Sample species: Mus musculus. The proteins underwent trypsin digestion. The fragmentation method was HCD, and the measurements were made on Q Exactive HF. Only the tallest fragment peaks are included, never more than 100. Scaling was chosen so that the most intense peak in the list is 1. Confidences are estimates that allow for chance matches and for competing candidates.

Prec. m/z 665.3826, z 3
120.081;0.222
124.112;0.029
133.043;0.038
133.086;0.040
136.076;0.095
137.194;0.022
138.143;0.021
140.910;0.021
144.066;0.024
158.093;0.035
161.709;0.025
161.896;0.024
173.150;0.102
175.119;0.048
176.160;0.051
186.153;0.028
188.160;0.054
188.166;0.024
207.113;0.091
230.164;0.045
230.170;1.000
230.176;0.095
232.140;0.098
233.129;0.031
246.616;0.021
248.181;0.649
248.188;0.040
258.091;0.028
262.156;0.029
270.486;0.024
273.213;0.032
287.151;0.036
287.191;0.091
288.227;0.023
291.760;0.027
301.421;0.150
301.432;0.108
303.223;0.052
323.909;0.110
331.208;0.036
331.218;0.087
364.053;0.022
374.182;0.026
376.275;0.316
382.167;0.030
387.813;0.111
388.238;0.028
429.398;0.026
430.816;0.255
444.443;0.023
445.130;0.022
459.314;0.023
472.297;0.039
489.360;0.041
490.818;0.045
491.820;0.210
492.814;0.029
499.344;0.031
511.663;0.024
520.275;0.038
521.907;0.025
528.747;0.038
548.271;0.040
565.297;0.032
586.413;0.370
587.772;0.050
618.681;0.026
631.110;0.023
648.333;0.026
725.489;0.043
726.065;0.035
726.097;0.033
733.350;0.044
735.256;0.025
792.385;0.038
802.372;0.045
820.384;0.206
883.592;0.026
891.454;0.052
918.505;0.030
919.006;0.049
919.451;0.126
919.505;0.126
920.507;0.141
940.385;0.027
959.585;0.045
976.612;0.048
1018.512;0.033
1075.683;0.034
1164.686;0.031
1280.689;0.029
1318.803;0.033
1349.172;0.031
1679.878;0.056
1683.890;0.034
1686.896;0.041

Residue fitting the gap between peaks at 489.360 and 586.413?
Observed 97.053, residue mass 97.053, matched to proline (P).

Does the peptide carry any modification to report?
Yes (a TMT 6/10/11-plex tag on the N-terminus, carbamidomethylation on C3 and a TMT 6/10/11-plex tag on K14).

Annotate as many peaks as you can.
376.28 y1 +K(tmt), 489.36 y2 +L, 586.41 y3 +P, 976.61 y6 +SFR, 1075.68 y7 +V, 1318.80 y10 +GSV, 331.22 b1 +(tmt)-T, 388.24 b2 +G, 548.27 b3 +C(cam), 733.35 b5 +QG, 820.38 b6 +S, 919.45 b7 +V, 1018.51 b8 +V, 725.49 y4-NH3, 959.59 y6-NH3, 802.37 b6-H2O, 303.22 a1, 520.28 a3, 792.39 a6, 891.45 a7, 120.08 immonium F, 133.04 immonium C(cam), 230.17 whole tag

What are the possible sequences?
(tmt)-TGC(cam)QGSVVSFRPLK(tmt), very high, 99%

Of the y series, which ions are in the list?
y1, y2, y3, y6, y7 and y10.

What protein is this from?
Sialidase-3 (Neu3, Q9JMH7), residues 275 to 288.

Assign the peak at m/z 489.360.
Ion: y2. m/z: 489.360. Corresponds to the last 2 residues (LK), charge 1+.